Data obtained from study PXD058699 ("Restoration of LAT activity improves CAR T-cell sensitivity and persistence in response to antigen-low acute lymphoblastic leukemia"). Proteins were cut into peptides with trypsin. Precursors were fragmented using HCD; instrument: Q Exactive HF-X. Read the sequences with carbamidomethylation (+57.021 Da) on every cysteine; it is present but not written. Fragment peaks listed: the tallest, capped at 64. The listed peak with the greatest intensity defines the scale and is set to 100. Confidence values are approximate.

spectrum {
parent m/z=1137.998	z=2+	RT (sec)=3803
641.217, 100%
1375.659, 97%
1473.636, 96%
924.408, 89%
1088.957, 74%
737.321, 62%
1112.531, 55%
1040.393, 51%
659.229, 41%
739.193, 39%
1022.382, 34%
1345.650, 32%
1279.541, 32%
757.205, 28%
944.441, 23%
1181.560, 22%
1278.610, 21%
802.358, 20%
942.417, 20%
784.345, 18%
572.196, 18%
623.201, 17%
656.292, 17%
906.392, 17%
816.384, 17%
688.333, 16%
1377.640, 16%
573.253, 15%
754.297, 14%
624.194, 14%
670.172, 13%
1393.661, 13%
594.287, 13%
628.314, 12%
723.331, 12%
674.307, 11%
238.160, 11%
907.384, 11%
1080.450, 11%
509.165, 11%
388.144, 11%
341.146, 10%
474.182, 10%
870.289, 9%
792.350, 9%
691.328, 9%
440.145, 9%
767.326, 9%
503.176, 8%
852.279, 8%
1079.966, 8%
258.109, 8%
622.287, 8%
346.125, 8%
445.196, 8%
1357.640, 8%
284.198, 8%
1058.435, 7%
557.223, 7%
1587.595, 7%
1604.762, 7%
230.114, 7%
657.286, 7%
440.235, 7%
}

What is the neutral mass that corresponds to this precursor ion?
It is 2273.981 Da, since (m/z − 1.00728) × 2 gives that value.

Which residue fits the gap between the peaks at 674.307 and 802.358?
The distance between the peaks is 128.051, which fits the residue mass of glutamine (Q), 128.059.

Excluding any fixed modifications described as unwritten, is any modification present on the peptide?
Yes, as follows: phosphorylation on S10 and a heavy SILAC label on R22.

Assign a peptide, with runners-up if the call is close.
#1 VSEEQTQPPS[Phospho]PAGAGMSTAMGR[Label:13C(6)]	firm

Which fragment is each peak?
238.160 (y2) | 440.235 (y4) | 628.314 (y6) | 816.384 (y8) | 944.441 (y10) | 1112.531 (y12) | 1279.541 (y13) | 1473.636 (y15) | 737.321 (y15 2+) | 445.196 (b4) | 573.253 (b5) | 674.307 (b6) | 802.358 (b7) | 1181.560 (y13-H3PO4) | 1278.610 (y14-H3PO4) | 1375.659 (y15-H3PO4) | 688.333 (y15-H3PO4 2+) | 792.350 (y16-H2O 2+) | 1604.762 (y17-H3PO4) | 907.384 (y18-NH3 2+) | 1079.966 (y21-NH3 2+) | 656.292 (b6-H2O) | 784.345 (b7-H2O) | 230.114 (internal QT) | 258.109 (internal EQ) | 346.125 (internal SEE) | 474.182 (internal SEEQ)

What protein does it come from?
Gamma-interferon-inducible protein 16 (IFI16, Q16666), residues 144 to 165.

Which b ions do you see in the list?
b4, b5, b6 and b7.

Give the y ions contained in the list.
y2, y4, y6, y8, y10, y12, y13 and y15.